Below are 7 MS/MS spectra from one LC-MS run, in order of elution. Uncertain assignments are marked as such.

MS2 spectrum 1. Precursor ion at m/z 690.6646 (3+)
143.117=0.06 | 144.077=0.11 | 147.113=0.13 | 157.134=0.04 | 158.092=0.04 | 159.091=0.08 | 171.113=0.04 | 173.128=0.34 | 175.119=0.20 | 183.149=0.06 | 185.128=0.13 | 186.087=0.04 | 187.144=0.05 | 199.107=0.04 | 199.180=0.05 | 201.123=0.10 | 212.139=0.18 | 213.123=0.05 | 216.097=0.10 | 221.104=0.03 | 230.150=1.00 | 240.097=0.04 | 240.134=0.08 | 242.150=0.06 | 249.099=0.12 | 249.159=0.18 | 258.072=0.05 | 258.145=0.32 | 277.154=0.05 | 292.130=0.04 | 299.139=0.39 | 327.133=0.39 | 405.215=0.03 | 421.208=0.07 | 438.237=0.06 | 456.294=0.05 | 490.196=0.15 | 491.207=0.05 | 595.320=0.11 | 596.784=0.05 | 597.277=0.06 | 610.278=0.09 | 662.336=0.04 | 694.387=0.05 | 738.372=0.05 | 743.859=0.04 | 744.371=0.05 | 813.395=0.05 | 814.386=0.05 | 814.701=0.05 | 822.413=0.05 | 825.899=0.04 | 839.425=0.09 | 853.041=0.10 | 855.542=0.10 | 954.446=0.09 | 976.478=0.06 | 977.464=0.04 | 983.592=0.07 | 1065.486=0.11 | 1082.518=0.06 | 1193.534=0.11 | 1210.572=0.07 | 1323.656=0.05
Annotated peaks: 147.113 y(1) | 438.237 y(3) | 610.278 y(5) | 738.372 y(6) | 839.425 y(7) | 954.446 y(8) | 1082.518 y(9) | 1210.572 y(10) | 1323.656 y(11) | 662.336 y(11) 2+ | 743.859 y(12) 2+ | 258.145 b(2) | 421.208 b(3) | 822.413 y(7)-NH3 | 1065.486 y(9)-NH3 | 1193.534 y(10)-NH3 | 596.784 y(10)-H2O 2+ | 597.277 y(10)-NH3 2+ | 240.134 b(2)-H2O | 230.150 a(2) | 405.215 internal YIQ | 490.196 internal YYY
Call: [+57.0215]-SLYYYIQQDTKGDYQK - moderate
Measured neutral mass: 2068.972 Da

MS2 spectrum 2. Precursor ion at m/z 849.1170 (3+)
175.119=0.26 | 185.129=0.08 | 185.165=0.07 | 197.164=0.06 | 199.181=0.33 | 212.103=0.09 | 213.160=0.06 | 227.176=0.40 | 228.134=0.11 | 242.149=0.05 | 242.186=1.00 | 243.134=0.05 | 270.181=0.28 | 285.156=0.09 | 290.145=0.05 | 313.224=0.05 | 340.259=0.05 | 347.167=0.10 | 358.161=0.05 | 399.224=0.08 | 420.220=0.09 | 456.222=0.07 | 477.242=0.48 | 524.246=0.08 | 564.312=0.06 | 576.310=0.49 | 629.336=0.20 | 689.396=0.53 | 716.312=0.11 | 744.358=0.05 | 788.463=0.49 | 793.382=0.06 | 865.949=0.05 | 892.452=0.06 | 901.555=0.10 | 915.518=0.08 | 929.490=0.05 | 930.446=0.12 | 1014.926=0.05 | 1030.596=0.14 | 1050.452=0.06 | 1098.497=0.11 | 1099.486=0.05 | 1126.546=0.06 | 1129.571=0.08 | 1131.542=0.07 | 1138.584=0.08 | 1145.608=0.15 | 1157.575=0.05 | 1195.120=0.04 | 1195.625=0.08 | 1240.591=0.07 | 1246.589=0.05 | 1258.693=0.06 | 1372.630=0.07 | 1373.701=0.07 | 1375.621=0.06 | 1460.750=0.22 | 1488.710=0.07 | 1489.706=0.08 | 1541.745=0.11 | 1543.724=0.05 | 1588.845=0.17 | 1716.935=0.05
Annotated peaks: 175.119 y(1) | 420.220 y(4) | 477.242 y(5) | 576.310 y(6) | 689.396 y(7) | 788.463 y(8) | 901.555 y(9) | 1030.596 y(10) | 1145.608 y(11) | 1258.693 y(12) | 1373.701 y(13) | 1460.750 y(14) | 1588.845 y(15) | 1716.935 y(16) | 915.518 y(17) 2+ | 1138.584 y(21) 2+ | 1195.120 y(22) 2+ | 270.181 b(2) | 399.224 b(3) | 716.312 b(6) | 564.312 y(11)-H2O 2+ | 1129.571 y(21)-H2O 2+ | 242.186 a(2) | 185.165 internal IV-CO | 213.160 internal IV | 243.134 internal LE | 358.161 internal LED | 1195.625 y(22) 2+ 13C
Call: [+57.0215]-VLEDSDLKKSDIDEIVLVGGSTR - strong
Formula: C108H185N29O41
Theoretical neutral mass: 2544.3283 Da
Matched intensity: 63%
Bonds covered: 18 of 22
Organism: Homo sapiens
Measured neutral mass: 2544.329 Da
Residues the ladder does not order: D4-D6, G20-T22

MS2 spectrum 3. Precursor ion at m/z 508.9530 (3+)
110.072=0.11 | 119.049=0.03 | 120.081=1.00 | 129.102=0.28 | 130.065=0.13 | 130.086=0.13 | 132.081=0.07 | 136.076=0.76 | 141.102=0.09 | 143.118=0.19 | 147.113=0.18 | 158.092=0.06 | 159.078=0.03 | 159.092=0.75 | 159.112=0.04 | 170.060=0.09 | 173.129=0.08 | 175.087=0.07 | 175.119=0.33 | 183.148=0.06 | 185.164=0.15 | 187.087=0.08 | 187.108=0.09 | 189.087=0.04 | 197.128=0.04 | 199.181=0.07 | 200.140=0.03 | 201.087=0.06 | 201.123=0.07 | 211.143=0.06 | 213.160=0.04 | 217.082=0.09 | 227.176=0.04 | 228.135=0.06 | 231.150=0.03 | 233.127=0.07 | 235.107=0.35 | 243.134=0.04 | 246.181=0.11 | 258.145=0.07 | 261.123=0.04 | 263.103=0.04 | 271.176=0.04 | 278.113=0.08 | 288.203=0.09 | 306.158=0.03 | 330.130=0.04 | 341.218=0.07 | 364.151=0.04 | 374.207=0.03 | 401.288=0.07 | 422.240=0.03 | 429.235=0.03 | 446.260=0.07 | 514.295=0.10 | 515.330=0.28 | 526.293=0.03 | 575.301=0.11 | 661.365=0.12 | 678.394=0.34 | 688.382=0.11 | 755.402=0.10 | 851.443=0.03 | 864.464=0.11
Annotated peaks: no assignments
Call: no confident match
Measured neutral mass: 1523.837 Da

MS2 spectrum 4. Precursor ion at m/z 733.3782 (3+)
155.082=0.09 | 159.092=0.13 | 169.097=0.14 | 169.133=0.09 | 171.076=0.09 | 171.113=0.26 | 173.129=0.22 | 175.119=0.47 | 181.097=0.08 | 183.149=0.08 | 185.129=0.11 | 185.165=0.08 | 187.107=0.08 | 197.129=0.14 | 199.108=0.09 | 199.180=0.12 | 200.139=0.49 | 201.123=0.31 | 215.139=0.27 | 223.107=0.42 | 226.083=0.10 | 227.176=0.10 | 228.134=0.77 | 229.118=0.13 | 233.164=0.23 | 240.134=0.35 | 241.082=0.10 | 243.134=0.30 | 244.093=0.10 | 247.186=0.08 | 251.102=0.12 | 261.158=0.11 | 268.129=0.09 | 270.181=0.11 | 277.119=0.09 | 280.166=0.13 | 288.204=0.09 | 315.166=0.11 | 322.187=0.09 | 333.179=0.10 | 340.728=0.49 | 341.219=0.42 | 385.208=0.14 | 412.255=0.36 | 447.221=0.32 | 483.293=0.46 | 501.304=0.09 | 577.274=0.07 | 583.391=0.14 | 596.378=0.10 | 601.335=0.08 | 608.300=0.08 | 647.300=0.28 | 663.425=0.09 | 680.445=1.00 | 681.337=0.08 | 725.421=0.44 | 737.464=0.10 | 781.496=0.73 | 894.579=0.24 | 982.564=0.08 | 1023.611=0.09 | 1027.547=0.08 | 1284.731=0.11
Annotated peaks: 333.179 y(3) | 447.221 y(4) | 647.300 y(6) | 228.134 b(2) | 341.219 b(3) | 412.255 b(4) | 483.293 b(5) | 596.378 b(6) | 725.421 b(7) | 315.166 y(3)-H2O | 200.139 a(2) | 385.208 internal AALE
Call: [+57.0215]-VAIAALEVLEEENLAENADK - weak
Measured neutral mass: 2197.113 Da

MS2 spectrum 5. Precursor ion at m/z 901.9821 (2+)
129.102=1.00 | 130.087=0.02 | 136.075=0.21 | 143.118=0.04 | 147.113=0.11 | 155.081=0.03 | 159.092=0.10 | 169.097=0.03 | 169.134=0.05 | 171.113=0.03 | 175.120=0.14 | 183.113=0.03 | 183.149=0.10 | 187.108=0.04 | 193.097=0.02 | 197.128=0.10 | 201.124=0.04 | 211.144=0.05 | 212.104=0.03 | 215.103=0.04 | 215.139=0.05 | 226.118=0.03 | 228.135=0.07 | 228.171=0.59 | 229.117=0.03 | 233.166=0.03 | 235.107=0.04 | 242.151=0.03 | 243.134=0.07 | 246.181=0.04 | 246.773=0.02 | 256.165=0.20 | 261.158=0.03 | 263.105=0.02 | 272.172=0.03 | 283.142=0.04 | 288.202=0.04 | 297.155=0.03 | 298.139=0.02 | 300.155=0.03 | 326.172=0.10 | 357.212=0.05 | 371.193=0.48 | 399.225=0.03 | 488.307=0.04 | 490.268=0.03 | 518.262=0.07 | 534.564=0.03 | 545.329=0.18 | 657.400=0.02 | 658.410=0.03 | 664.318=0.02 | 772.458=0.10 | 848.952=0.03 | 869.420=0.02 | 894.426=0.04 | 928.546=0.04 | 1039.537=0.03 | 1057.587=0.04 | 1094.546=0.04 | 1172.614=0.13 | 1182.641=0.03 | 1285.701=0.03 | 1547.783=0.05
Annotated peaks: 147.113 y(1) | 246.181 y(2) | 488.307 y(4) | 545.329 y(5) | 658.410 y(6) | 772.458 y(7) | 928.546 y(9) | 1057.587 y(10) | 1172.614 y(11) | 1285.701 y(12) | 1547.783 y(14) | 256.165 b(2) | 371.193 b(3) | 518.262 b(4) | 130.087 y(1)-NH3 | 357.212 y(3)-H2O | 129.102 a(1) | 228.171 a(2) | 490.268 a(4) | 143.118 internal IG-CO | 171.113 internal IG | 187.108 internal VD-CO | 201.124 internal ID-CO | 215.103 internal VD | 215.139 internal LE-CO | 228.135 internal NI | 229.117 internal ID | 233.166 internal FI-CO | 243.134 internal LE | 261.158 internal FI | 300.155 internal GLE | 399.225 internal GLEV
Call: [+57.0215]-VVDFIDEGVNIGLEVK - moderate
Measured neutral mass: 1801.950 Da

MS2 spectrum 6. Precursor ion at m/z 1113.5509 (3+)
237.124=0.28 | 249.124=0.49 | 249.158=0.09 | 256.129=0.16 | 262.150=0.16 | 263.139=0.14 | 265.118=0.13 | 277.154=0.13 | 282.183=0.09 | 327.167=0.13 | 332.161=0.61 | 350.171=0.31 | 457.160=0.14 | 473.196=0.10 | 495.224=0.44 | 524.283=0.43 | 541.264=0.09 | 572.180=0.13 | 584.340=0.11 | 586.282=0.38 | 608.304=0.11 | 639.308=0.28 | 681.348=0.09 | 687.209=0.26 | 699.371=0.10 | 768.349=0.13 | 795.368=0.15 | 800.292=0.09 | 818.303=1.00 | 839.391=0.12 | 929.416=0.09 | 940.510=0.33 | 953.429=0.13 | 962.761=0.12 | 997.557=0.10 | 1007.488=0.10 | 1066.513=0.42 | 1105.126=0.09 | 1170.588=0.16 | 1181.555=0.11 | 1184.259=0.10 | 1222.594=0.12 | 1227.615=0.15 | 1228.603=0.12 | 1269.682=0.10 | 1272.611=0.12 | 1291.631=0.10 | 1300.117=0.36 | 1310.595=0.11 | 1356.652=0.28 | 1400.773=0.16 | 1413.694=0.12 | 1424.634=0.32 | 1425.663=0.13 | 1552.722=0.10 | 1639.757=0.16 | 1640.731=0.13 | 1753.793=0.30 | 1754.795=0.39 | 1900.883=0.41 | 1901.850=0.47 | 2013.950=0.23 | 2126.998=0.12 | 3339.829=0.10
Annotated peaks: 262.150 y(2) | 524.283 y(4) | 639.308 y(5) | 768.349 y(6) | 839.391 y(7) | 953.429 y(8) | 1066.513 y(9) | 1181.555 y(10) | 1310.595 y(11) | 1424.634 y(12) | 1552.722 y(13) | 1639.757 y(14) | 1753.793 y(15) | 1900.883 y(16) | 2013.950 y(17) | 1007.488 y(17) 2+ | 2126.998 y(18) | 1170.588 y(21) 2+ | 1300.117 y(24) 2+ | 1356.652 y(25) 2+ | 249.124 b(2) | 350.171 b(3) | 332.161 b(3)-H2O | 495.224 b(4)-H2O | 608.304 b(5)-H2O | 237.124 internal TY-CO | 249.158 internal YL-CO | 263.139 internal VY | 265.118 internal TY | 277.154 internal YL | 1754.795 y(15) 13C
Call: TFTYLLGSDAAALLFNSKNEDLNAEDVYSR as its M+1 isotope - very strong
Formula: C148H225N37O51
Theoretical neutral mass: 3336.6150 Da
Matched intensity: 57%
Bonds covered: 21 of 29
Organism: Homo sapiens
Measured neutral mass: 3337.631 Da (M+1 peak)
Residues the ladder does not order: T1-F2, Y4-L5, G7-D9, V27-Y28, S29-R30

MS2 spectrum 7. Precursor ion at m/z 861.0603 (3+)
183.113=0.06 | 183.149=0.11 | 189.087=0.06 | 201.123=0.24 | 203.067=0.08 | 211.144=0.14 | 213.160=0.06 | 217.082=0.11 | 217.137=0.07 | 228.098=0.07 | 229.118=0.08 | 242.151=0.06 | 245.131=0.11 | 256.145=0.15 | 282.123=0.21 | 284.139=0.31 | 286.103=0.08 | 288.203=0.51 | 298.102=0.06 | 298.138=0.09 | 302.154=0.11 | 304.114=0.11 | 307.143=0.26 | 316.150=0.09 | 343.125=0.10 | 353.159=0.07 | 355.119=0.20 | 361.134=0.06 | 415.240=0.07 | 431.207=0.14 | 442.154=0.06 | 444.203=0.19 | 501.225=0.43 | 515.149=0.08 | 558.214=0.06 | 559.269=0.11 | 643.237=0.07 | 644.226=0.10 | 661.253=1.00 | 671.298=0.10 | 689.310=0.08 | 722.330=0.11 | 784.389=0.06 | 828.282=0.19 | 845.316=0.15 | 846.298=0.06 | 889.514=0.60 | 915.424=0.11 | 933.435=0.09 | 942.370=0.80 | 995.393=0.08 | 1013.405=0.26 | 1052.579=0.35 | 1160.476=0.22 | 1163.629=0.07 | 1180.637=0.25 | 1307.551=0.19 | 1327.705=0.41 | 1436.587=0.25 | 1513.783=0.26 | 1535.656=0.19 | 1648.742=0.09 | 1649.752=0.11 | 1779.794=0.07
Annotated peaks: 307.143 y(2) | 444.203 y(3) | 501.225 y(4) | 661.253 y(5) | 201.123 b(2) | 316.150 b(3) | 671.298 b(8) | 784.389 b(9) | 915.424 b(10) | 644.226 y(5)-NH3 | 1436.587 y(11)-H2O | 1535.656 y(12)-H2O | 1648.742 y(13)-H2O | 1779.794 y(14)-H2O | 183.113 b(2)-H2O | 298.138 b(3)-H2O | 228.098 internal TGS[-18.0106] | 242.151 internal AGL | 286.103 internal SDT-H2O | 302.154 internal GLM | 304.114 internal SDT | 343.125 internal DTGS[-18.0106] | 355.119 internal C[+57.0215]GH | 361.134 internal SDTG | 415.240 internal GLML | 515.149 internal C[+57.0215]GHC[+57.0215] | 1649.752 y(13)-H2O 13C
Call: ISDTGS[-18.0106]AGLMLVEFFAP[+15.9949]WC[+57.0215]GHC[+57.0215]K - very weak / ISDTGS[-18.0106]AGLMLVEFFAPW[+15.9949]C[+57.0215]GHC[+57.0215]K - very weak
The fragments leave the site open.
Measured neutral mass: 2580.159 Da

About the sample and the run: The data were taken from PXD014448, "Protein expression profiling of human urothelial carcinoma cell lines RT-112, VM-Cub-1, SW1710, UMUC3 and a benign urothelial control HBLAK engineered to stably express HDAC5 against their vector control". The origin of the sample is Homo sapiens. The study examines how stable lentiviral overexpression of HDAC5 changes the proteome of four urothelial carcinoma cell lines (RT112, VM-Cub-1, SW1710, UM-UC-3), each compared with its vector-only control. A benign immortalized urothelial cell line (HBLAK) with vector only was included as a non-cancerous reference. Cells lysed in urea/thiourea/CHAPS buffer, proteins stacked in acrylamide gel, in-gel trypsin digestion; label-free LC-MS on Ultimate 3000 RSLC with 2 h gradient and Q Exactive Plus, data-dependent top10; MaxQuant LFQ. Experimental condition: strain: HBLAK; material: cultured cells; genotype: empty vector control; health: benign urothelial; medium: CnT-Prime epithelial culture medium. Protein cleavage by trypsin. The method of fragmentation was HCD.